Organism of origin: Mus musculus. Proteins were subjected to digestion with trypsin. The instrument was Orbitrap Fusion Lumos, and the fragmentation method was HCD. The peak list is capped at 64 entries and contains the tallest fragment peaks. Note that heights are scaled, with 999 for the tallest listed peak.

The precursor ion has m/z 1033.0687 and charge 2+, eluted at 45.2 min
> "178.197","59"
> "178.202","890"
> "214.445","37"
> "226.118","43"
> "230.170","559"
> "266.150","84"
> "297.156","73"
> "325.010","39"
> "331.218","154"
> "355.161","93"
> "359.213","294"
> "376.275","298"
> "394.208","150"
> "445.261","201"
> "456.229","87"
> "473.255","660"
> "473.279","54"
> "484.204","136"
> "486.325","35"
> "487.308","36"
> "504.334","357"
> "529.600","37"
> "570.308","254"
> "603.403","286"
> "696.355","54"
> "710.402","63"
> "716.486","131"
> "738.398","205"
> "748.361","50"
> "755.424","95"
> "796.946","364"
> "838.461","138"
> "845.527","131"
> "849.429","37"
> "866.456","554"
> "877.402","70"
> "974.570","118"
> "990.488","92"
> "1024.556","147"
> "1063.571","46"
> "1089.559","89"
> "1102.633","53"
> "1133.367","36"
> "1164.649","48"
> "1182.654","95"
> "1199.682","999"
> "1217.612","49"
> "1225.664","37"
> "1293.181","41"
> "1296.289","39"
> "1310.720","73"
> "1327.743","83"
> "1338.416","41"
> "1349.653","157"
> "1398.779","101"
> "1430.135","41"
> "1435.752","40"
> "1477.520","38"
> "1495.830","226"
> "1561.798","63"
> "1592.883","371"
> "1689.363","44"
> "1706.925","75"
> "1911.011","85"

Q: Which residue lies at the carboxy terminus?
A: It is lysine (K).

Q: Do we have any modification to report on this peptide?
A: Yes. Mods: a TMT 6/10/11-plex tag on the N-terminus and a TMT 6/10/11-plex tag on K14.

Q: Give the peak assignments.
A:
- y1 +K(+229.16), 376.28
- y2 +Q, 504.33
- y3 +V, 603.40
- y4 +I, 716.49
- y5 +E, 845.53
- y6 +E, 974.57
- y7 +Q, 1102.63
- y8 +P, 1199.68
- y9 +Q, 1327.74
- y10 +A, 1398.78
- y11 +P, 1495.83
- y12 +P, 1592.88
- y12 2+, 796.95
- y13 +N, 1706.93
- b1 +(+229.16)-E, 359.21
- b2 +N, 473.26
- b3 +P, 570.31
- b5 +PA, 738.40
- b6 +Q, 866.46
- b10, 1349.65
- b12 +IV, 1561.80
- y2-H2O, 486.33
- y2-NH3, 487.31
- y8-NH3, 1182.65
- y9-NH3, 1310.72
- b2-NH3, 456.23
- b6-NH3, 849.43
- a1, 331.22
- a2, 445.26
- a5, 710.40
- a6, 838.46
- parent-NH3 2+, 1024.56
- int. QP, 226.12
- int. PPA, 266.15
- int. PAQ, 297.16
- int. PQE, 355.16
- int. PPAQ, 394.21
- int. PQEE, 484.20
- int. PQEEIV, 696.36
- intact tag, 230.17

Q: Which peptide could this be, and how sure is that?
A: (+229.16)-ENPPAQPQEEIVQK(+229.16)
Confidence: 99%

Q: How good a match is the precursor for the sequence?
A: The calculated m/z is 1033.0701, so the error is -1.4 ppm.